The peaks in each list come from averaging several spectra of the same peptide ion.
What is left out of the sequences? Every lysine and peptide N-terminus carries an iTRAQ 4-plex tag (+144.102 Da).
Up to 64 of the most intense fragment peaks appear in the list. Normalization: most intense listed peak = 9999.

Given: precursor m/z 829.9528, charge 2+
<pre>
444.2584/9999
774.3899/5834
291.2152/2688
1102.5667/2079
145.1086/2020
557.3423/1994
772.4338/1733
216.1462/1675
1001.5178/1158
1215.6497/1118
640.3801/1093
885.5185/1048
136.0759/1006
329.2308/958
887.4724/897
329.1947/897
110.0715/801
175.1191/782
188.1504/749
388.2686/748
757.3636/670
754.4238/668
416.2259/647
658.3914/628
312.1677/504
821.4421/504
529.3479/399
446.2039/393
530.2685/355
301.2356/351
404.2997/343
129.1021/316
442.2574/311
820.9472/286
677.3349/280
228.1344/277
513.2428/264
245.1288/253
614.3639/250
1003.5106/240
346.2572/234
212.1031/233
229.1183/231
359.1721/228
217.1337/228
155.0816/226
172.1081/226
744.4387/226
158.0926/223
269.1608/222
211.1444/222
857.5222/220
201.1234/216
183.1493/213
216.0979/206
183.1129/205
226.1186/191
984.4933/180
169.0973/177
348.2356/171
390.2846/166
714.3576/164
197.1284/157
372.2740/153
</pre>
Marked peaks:
- 145.11: tag ion
- 155.08: internal PG
- 158.09: y1-NH3
- 175.12: y1
- 183.15: internal IP-CO
- 188.15: a1
- 201.12: internal ID-CO
- 211.14: internal IP
- 216.10: internal TN
- 216.15: b1
- 217.13: internal PF-CO
- 228.13: internal NI
- 229.12: internal ID
- 245.13: internal PF
- 301.24: a2
- 312.17: y3-NH3
- 329.19: y3
- 329.23: b2
- 359.17: internal PFN
- 416.23: y4
- 444.26: b3
- 446.20: internal PFNS
- 513.24: y5-NH3
- 529.35: a4
- 530.27: y5
- 557.34: b4
- 640.38: b5-H2O
- 658.39: b5
- 677.33: y6
- 744.44: a6
- 754.42: b6-H2O
- 757.36: y7-NH3
- 772.43: b6
- 774.39: y7
- 820.95: precursor-H2O++
- 821.44: precursor-NH3++
- 857.52: a7
- 885.52: b7
- 887.47: y8
- 984.49: y9-NH3
- 1001.52: y9
- 1102.57: y10
- 1215.65: y11
Leading candidate: AIDITNIPFNSPGR (confidence 99%)
Mods: only the fixed ones | Calculated mass: 1657.8910 Da | Intensity explained: 83%

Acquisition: Taxonomy: Plasmodium falciparum. The fragments were produced by HCD.